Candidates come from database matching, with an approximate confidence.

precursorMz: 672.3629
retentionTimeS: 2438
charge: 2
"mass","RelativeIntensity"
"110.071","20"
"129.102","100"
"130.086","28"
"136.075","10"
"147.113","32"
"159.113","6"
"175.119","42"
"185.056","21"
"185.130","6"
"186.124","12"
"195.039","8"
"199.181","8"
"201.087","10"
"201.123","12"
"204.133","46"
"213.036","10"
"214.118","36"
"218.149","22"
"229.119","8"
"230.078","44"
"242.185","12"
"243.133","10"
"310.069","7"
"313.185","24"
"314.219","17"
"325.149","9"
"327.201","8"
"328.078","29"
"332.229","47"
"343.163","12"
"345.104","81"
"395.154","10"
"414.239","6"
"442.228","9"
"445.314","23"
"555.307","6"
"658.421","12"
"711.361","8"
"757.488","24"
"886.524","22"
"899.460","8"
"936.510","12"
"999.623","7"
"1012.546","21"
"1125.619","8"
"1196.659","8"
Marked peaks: y1 +K = 147.113 | y2 +G = 204.133 | y3 +K = 332.229 | y4 +L = 445.314 | y6 +NV = 658.421 | y7 +V = 757.488 | y8 +E = 886.524 | y9 +L = 999.623 | b2 +DN = 230.078 | b3 +D = 345.104 | y1-18 = 129.102 | y1-17 = 130.086 | y2-18 = 186.124 | y3-18 = 314.219 | b3-17 = 328.078 | int DL-28 = 201.123 | int VN = 214.118 | int DL = 229.119 | int LK = 242.185 | int LE = 243.133 | int VNV = 313.185 | int NVL = 327.201 | int NDL = 343.163 | int EVNV = 442.228
Interpretation: DNDLEVNVLKGK
Match confidence: possible, 50%
Close rivals: DNDLEVNVIKGK, possible, 50%

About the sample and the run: Species: Hyphomicrobium sp. MC8b. Cell pellets lysed in LDS buffer with bead beating; short SDS-PAGE, single gel band in-gel trypsin digestion; nanoLC C18 90-min gradient on Q Exactive HF, Top20 data-dependent HCD, label-free quantification. Sample details: strain: MC8b; material: cells; medium: mineral minimal medium; time: exponential phase; genome: PRJEB40967. The proteins had been digested by trypsin. Measurements were performed with Q Exactive HF as the instrument.